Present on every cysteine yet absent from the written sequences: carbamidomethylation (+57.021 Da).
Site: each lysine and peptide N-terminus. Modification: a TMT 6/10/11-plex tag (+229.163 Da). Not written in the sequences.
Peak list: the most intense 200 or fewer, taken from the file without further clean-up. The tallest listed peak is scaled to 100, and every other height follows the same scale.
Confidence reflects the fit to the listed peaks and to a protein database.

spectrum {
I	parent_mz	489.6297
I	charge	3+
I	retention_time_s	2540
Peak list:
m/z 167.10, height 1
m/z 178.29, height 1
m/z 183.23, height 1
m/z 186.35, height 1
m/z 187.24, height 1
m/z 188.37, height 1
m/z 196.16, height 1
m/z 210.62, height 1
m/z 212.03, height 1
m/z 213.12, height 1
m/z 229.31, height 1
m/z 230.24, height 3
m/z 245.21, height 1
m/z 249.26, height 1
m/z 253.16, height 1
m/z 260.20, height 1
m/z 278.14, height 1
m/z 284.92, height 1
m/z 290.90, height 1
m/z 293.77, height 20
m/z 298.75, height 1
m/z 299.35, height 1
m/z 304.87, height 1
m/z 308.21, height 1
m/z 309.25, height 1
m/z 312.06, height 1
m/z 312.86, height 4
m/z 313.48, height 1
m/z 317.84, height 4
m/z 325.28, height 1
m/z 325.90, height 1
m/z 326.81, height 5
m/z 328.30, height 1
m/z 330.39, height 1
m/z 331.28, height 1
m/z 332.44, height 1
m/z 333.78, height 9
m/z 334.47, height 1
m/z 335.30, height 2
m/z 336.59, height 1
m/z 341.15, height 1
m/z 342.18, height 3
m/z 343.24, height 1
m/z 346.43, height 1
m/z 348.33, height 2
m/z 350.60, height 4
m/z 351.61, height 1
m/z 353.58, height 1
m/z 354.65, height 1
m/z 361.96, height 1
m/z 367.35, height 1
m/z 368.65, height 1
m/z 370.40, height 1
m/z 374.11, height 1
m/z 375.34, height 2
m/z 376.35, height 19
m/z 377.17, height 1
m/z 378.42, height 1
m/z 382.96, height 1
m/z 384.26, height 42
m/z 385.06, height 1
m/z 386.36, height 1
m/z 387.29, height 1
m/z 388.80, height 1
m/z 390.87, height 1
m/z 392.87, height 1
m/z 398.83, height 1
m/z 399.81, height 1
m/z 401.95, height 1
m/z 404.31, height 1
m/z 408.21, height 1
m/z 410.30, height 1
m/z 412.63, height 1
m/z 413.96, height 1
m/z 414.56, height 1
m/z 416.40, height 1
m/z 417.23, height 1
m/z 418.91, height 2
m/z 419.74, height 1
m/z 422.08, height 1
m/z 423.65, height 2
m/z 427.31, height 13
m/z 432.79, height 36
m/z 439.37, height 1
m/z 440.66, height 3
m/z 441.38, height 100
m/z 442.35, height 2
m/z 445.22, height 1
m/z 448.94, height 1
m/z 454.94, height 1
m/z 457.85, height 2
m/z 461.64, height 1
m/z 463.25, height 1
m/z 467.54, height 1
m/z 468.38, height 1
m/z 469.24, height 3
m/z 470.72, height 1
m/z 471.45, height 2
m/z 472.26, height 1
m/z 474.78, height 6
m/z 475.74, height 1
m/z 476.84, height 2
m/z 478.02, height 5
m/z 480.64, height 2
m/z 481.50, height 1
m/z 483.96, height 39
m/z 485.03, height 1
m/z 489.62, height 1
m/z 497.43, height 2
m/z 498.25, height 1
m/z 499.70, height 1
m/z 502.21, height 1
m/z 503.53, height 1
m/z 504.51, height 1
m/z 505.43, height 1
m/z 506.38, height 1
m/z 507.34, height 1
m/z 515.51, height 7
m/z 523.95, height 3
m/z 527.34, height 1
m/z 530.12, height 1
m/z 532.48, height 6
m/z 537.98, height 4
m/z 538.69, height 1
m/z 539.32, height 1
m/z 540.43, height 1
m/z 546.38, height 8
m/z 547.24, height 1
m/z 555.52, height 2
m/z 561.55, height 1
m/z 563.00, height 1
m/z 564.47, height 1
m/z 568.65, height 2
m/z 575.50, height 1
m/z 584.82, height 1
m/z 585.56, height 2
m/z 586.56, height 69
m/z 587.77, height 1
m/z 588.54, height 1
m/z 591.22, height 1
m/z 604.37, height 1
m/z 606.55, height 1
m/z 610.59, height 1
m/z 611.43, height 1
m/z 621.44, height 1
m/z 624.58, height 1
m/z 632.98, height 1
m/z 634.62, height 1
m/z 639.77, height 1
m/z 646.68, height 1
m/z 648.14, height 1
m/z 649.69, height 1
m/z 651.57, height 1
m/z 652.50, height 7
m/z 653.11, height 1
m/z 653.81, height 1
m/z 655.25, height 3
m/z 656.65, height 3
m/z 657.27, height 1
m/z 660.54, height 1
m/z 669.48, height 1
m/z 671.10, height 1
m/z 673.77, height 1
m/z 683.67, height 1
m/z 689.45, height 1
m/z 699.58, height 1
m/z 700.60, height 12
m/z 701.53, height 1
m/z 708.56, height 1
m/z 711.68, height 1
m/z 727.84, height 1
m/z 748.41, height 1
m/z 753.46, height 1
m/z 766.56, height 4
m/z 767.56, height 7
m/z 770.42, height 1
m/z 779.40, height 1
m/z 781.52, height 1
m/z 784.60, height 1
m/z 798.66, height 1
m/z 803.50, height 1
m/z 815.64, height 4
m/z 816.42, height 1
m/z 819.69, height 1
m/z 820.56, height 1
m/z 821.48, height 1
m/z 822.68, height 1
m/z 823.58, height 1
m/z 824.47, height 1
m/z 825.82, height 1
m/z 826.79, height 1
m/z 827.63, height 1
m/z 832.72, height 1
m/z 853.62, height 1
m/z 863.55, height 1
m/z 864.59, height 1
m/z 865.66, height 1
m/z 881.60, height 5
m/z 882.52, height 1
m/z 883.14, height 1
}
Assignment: LATHDNPLK (secure, 99%)
Elemental formula: C60[13C]8H113N15[15N]2O18 | Precursor error: +1.0 ppm | Matched intensity: 63% | Cleavages seen: 5 of 8 | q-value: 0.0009 | Organism: Mus musculus | Observed mass: 1465.867 Da | Residues the ladder does not order: L1-T3, P7-L8
Identified fragments:
- y1+, 376.35
- y3+, 586.56
- y3++, 293.77
- y4+, 700.60
- y5+, 815.64
- y6++, 476.84
- b3+, 515.51
- b4+, 652.50
- b4++, 326.81
- b5+, 767.56
- b5++, 384.26
- b6+, 881.60
- b6++, 441.38
- b8++, 546.38
- b4-H2O++, 317.84
- precursor-H2O+++, 483.96
- y1+ M+1, 377.17
- y4+ M+1, 701.53
- b6+ M+1, 882.52

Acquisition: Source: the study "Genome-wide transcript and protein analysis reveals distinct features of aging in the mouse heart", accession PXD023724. The sample is from Mus musculus. Sample conditions: strain: Diversity Outbred; material: heart; mixed in run: 10 mice of ages 6, 12 and 18 months, both sexes. Proteins were subjected to digestion with trypsin. Mass spectrometer: Orbitrap Fusion. Fragmentation method: CID. Fragment m/z values are accurate only to about 0.5.